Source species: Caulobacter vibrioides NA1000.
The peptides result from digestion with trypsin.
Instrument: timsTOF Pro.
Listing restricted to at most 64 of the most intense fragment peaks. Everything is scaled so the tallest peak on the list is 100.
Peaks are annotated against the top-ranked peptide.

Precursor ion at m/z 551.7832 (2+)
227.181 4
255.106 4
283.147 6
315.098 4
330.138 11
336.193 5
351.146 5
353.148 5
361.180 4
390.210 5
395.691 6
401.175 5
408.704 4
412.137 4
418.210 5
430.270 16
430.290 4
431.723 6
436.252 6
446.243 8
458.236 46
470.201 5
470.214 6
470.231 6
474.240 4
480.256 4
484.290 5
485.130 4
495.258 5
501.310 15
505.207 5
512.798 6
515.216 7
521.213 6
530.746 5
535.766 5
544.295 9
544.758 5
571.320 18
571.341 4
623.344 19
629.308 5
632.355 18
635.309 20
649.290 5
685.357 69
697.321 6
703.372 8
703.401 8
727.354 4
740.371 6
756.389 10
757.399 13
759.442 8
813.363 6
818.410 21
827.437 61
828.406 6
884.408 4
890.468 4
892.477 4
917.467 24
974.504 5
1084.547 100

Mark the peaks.
361.180 is y3, 458.236 is y4, 571.320 is y5, 685.357 is y6, 756.389 is y7, 827.437 is y8, 974.504 is y9, 418.210 is b4, 401.175 is b4-NH3, 515.216 is b5-NH3, 390.210 is a4

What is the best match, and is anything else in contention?
* QFAANLPADR (confidence 99%)

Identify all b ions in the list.
b4.

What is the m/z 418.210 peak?
m/z 418.210 corresponds to b4, i.e. the first 4 residues (QFAA), charge 1+.

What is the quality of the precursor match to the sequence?
Expected m/z 551.7856; deviation -4.4 ppm.

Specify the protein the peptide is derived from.
Ribosomal RNA small subunit methyltransferase H (rsmH, B8H0A2), residues 58 to 67.